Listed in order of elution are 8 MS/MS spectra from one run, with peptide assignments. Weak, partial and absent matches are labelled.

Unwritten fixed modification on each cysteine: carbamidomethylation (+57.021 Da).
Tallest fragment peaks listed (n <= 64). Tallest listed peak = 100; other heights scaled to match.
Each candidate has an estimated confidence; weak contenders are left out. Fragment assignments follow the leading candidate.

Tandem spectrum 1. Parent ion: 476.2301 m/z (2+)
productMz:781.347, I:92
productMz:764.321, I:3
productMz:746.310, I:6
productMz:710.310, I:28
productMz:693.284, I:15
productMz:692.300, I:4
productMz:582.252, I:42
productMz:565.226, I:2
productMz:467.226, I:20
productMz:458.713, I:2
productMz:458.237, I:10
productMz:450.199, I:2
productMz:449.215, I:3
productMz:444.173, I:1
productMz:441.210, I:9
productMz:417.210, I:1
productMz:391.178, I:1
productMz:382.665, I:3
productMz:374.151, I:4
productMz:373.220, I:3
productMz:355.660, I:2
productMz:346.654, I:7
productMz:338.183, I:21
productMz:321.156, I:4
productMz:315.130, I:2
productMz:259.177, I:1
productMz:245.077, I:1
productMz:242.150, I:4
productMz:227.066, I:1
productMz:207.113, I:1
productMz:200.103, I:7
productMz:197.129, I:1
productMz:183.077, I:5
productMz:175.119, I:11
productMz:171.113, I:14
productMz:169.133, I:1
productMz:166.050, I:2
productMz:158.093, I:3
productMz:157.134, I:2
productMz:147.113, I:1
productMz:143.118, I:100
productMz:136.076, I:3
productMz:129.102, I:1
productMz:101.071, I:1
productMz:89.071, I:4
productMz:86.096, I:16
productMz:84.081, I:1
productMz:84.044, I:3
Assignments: a2 (143.118); y6 (781.347); y4 (582.252); y5 (710.310); y2 (338.183); y3 (467.226); L/I immonium (86.096); y5-17 (693.284); b2 (171.113); y1 (175.119); y5-18^2+ (346.654); internal-AQ (200.103); y5-18 (692.300); y2-17 (321.156); b3 (242.150); Y immonium (136.076); y6-17 (764.321); y3-18 (449.215); E-18 immonium (84.044); y6-17^2+ (382.665); y1-17 (158.093); y5^2+ (355.660); internal-AQD (315.130); y4-17 (565.226); y3-17 (450.199); internal-AQDE (444.173); y6^2+ (391.178); Q immonium (101.071); internal-DE (245.077); internal-DE-18 (227.066)
Candidates:
1. GIAQDEYR: 99%
Calculated mass: 950.4458 Da
Organism: Pisum sativum

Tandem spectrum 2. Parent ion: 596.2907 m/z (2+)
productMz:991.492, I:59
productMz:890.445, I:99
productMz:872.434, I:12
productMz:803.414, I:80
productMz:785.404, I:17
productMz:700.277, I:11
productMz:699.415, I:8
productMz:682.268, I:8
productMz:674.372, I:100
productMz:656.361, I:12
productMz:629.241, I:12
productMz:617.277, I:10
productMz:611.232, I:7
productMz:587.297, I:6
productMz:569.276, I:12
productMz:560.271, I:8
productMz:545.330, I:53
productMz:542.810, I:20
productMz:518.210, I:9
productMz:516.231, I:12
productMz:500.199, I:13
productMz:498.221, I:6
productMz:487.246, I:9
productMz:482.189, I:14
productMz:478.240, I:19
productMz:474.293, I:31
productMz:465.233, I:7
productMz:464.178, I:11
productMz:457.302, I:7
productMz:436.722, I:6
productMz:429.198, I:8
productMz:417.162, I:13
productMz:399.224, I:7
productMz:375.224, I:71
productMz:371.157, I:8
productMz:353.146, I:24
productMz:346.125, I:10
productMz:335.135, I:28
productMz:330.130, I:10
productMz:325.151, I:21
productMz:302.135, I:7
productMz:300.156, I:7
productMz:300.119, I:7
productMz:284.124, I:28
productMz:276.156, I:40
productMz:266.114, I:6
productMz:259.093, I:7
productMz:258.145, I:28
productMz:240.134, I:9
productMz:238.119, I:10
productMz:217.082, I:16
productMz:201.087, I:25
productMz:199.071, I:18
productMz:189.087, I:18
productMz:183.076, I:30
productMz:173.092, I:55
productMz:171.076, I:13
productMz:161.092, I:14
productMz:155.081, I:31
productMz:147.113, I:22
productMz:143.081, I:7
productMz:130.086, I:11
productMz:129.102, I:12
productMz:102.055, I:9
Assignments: y6 (674.372); y8 (890.445); y7 (803.414); y3 (375.224); y9 (991.492); a2 (173.092); y5 (545.330); y2 (276.156); y4 (474.293); b2-18 (183.076); y2-18 (258.145); b3-18 (284.124); b2 (201.087); y1 (147.113); internal-TS (189.087); internal-SE-18 (199.071); y7-18 (785.404); internal-SE (217.082); internal-TS-28 (161.092); internal-TS-18 (171.076); b5-18 (500.199); internal-SEEA (417.162); y1-18 (129.102); y8-18 (872.434); y6-18 (656.361); b6-18 (629.241); b7-18 (700.277); y1-17 (130.086); internal-EEA (330.130); internal-SEE (346.125); b5 (518.210); y9-18^2+ (487.246); a1 (102.055); b4-18 (371.157); internal-EEAV (429.198); internal-EAV (300.156); b3 (302.135); internal-EAVV (399.224); internal-EE (259.093); y8-18^2+ (436.722)
Candidates:
1. EATSEEAVVEK: 99%
Calculated mass: 1190.5667 Da
Organism: Pisum sativum

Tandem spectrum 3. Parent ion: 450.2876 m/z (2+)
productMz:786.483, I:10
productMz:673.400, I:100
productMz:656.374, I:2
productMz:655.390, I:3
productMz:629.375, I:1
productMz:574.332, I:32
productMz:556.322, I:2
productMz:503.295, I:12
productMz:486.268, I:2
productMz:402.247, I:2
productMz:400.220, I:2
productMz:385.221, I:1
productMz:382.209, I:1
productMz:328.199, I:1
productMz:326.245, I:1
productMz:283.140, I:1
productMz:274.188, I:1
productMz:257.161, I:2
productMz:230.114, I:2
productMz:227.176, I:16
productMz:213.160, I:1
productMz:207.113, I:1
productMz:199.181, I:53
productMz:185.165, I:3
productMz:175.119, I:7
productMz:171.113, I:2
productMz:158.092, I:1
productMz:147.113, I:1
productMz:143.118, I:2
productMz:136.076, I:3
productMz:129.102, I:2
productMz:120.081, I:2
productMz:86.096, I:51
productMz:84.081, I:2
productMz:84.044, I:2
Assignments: y6 (673.400); a2 (199.181); L/I immonium (86.096); y5 (574.332); b2 (227.176); y4 (503.295); y7 (786.483); y1 (175.119); internal-IV-28 (185.165); y6-18 (655.390); internal-VATQ (400.220); internal-VA-28 (143.118); y2-17 (257.161); y5-18 (556.322); y6-17 (656.374); internal-TQ (230.114); y3 (402.247); y4-17 (486.268); internal-VA (171.113); Q-17 immonium (84.044); y1-17 (158.092); b3 (326.245); y6-18^2+ (328.199); y2 (274.188); internal-IV (213.160); y3-17 (385.221)
Candidates:
1. IIVATQVR: 99%
Calculated mass: 898.5600 Da
Organism: Pisum sativum

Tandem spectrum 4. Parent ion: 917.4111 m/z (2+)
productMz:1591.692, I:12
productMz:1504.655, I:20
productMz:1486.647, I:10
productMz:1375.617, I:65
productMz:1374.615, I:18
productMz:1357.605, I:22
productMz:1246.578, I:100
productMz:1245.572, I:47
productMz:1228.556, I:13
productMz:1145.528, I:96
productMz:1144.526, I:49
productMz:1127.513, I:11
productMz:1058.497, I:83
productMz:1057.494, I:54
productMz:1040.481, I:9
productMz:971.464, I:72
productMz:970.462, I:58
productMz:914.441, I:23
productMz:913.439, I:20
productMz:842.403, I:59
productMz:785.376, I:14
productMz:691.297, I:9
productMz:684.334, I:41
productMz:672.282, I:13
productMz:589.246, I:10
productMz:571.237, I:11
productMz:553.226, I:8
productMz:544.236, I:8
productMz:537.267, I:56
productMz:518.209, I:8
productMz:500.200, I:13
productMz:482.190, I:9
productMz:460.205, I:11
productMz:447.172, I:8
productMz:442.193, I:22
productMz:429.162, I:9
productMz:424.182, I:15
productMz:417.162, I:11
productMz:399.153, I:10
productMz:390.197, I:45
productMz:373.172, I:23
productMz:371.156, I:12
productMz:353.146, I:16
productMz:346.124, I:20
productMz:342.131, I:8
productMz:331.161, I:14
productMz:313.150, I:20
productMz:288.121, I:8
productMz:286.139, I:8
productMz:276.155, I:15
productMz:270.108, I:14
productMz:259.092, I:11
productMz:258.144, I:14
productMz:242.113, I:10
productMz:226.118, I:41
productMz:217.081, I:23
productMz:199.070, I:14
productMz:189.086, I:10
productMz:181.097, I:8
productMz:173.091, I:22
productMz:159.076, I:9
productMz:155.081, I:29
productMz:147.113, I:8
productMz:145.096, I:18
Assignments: y7 (842.403); y9 (970.462); y4 (537.267); y10 (1057.494); y11 (1144.526); y12 (1245.572); y3 (390.197); y5 (684.334); b3-18 (226.118); b2-18 (155.081); internal-SE (217.081); y3-17 (373.172); b5-18 (442.193); b2 (173.091); y8 (913.439); internal-SEE (346.124); b4-18 (313.150); a2 (145.096); y13 (1374.615); y2 (276.155); b4 (331.161); internal-ASE-18 (270.108); y6 (785.376); y2-18 (258.144); internal-SE-18 (199.070); b7-18 (672.282); y12-17 (1228.556); internal-EE (259.092); b6-18 (571.237); internal-ASEE (417.162); b5 (460.205); b6 (589.246); internal-TS (189.086); internal-AS (159.076); internal-ASE (288.121); y1 (147.113); internal-SEET (447.172)
Candidates:
1. ATASEETSSGAGTFFNEK: 99%
Calculated mass: 1832.8065 Da
Organism: Pisum sativum

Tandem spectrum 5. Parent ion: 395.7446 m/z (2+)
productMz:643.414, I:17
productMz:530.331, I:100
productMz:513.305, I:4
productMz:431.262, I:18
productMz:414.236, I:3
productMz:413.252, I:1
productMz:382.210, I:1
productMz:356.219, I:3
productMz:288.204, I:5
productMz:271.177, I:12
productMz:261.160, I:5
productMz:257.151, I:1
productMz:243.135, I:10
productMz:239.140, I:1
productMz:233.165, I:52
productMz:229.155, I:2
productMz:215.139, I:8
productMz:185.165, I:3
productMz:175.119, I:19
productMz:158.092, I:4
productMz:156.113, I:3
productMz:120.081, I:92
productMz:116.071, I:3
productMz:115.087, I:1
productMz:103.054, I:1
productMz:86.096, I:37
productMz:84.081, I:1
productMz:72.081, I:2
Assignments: b5 (530.331); F immonium (120.081); L/I immonium (86.096); y5 (431.262); y3 (261.160); y5-17 (414.236); a2 (185.165); V immonium (72.081); K-17 immonium (84.081)
Candidates:
1. IVFLGGGK: 35%
2. IFVLGGGK: 10%
3. other: 55%
The peaks leave doubt about the order of one residue pair.

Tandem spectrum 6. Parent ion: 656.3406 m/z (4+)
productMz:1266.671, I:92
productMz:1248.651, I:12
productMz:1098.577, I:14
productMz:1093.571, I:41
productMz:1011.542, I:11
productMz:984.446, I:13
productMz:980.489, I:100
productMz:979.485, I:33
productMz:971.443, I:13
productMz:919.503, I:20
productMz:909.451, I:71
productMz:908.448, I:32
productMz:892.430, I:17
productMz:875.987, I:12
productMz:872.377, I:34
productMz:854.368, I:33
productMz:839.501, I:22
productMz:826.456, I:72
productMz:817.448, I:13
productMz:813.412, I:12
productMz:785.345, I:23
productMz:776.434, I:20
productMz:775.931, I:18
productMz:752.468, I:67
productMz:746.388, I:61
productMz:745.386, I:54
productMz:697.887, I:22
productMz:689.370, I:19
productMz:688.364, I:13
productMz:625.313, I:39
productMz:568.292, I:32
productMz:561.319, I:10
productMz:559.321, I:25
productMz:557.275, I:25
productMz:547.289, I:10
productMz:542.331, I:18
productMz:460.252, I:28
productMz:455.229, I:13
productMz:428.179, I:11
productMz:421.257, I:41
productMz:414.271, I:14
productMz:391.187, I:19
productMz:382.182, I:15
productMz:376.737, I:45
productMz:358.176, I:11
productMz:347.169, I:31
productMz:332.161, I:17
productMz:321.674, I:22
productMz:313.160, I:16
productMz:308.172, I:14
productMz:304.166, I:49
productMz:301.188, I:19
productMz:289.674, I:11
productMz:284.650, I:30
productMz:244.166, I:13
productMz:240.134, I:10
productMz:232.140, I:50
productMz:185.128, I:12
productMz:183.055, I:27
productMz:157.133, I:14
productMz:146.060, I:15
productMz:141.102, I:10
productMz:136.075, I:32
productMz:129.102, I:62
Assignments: y13 (1266.671); y17^2+ (826.456); y7 (752.468); y1-18 (129.102); y7^2+ (376.737); b4 (421.257); b6 (625.313); b8 (872.377); b8-18 (854.368); b5 (568.292); b5^2+ (284.650); b7 (785.345); y14^2+ (697.887); y8 (839.501); y19^2+ (919.503); y16^2+ M+1 (776.434); y14-17^2+ (689.370); y3 (301.188); y16^2+ (775.931); y5 (542.331); b18^2+ (892.430); b6^2+ (313.160); y11 (1098.577); y4 (414.271); b3 (308.172); y17-18^2+ (817.448); y2 (244.166); b9 (971.443); y18^2+ (875.987); y13-18 (1248.651); internal-PASGD (428.179); y10 (1011.542); b6-64 (561.319)
Candidates:
1. HGLIM(ox)GCSVTGVKPASGDSPLQLGPK: 99%
Calculated mass: 2621.3305 Da
Organism: Pisum sativum

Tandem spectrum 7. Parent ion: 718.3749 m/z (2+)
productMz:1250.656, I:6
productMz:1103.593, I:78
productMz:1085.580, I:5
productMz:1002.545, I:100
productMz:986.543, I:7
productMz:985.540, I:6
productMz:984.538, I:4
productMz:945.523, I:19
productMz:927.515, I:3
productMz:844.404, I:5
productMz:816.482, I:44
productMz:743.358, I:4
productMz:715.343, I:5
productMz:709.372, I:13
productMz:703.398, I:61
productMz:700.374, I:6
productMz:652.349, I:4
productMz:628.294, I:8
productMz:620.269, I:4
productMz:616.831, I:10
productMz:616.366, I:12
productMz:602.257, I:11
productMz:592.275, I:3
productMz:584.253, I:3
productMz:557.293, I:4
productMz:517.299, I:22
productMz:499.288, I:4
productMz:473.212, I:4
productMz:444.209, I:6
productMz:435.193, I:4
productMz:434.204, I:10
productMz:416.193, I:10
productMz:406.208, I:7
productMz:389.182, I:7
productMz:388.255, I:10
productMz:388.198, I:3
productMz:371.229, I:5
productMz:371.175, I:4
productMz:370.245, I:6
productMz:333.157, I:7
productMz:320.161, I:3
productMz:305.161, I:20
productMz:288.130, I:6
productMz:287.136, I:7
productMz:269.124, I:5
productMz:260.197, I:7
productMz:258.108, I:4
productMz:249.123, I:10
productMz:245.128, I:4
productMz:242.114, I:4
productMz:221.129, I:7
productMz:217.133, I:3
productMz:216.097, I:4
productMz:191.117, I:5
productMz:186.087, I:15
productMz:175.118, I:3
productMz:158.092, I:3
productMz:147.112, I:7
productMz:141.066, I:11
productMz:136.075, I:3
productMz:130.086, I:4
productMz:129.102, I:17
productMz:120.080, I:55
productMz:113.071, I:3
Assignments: y9 (1002.545); y10 (1103.593); y6 (703.398); F immonium (120.080); y7 (816.482); y4 (517.299); a4 (305.161); y8 (945.523); y1-18 (129.102); b3 (186.087); p-18^2+ (709.372); y5 (616.366); b7-18 (602.257); y3 (388.255); y11-18^2+ (616.831); b5 (434.204); internal-FT (249.123); b5-18 (416.193); a5 (406.208); y2 (260.197); internal-FT-28 (221.129); b4 (333.157); y1 (147.112); y11 (1250.656); internal-SVEQ (444.209); y3-18 (370.245); y10-18 (1085.580); y3-17 (371.229); b8-18 (715.343); y9-18 (984.538); y12-18^2+ (652.349); y4-18 (499.288); b6-18 (473.212); internal-EQ (258.108); b7 (620.269); y1-17 (130.086); y8-18 (927.515); a3 (158.092); internal-AFT (320.161); a7 (592.275)
Candidates:
1. GGAFTGEISVEQLK: 99%
Calculated mass: 1434.7355 Da
Organism: Pisum sativum

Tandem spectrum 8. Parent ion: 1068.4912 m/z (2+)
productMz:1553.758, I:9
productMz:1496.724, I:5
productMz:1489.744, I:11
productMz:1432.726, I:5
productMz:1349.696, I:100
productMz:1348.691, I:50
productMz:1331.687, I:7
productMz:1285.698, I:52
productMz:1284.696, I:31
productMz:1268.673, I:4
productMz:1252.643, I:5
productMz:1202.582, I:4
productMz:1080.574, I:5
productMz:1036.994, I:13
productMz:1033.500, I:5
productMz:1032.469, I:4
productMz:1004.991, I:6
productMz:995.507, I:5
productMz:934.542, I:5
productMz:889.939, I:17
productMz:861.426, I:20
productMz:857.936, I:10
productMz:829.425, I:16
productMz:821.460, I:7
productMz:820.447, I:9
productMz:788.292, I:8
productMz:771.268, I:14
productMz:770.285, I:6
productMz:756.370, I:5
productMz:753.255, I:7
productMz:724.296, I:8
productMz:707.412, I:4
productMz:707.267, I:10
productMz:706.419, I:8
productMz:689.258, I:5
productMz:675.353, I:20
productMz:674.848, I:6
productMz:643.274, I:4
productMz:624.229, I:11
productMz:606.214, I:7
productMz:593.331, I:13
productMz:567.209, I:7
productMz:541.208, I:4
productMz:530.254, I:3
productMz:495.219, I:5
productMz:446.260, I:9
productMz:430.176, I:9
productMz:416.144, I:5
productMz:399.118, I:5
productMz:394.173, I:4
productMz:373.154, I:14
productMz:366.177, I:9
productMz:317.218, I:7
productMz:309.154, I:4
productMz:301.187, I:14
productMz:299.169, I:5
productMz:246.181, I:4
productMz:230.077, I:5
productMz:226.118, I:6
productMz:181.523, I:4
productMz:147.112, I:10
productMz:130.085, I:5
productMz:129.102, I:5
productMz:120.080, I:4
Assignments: y12 (1348.691); y12-64 (1284.696); b8-17 (771.268); internal-PAGM(ox) (373.154); y5 (593.331); b7-17 (624.229); y1 (147.112); y7 (820.447); y4 (446.260); y6 (706.419); b8 (788.292); y3 (317.218); b6-17 (567.209); b8-18 (770.285); y12^2+ (674.848); internal-GPA (226.118); b2 (230.077); y1-17 (130.085); b4 (416.144); y1-18 (129.102); b4-17 (399.118); y9 (1080.574); F immonium (120.080); y2 (246.181)
Candidates:
1. DNEGPAGM(ox)PGNM(ox)LNLFEAVK: 99%
Calculated mass: 2134.9663 Da
Organism: Pisum sativum

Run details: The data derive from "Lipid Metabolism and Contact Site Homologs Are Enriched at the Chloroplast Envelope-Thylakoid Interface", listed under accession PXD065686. Derived from Lathyrus oleraceus. Sample details: material: chloroplast membrane fraction; extract: sucrose gradient membrane fraction, in-gel tryptic digest. Proteolytic enzyme: trypsin. MS/MS acquired on Orbitrap Eclipse.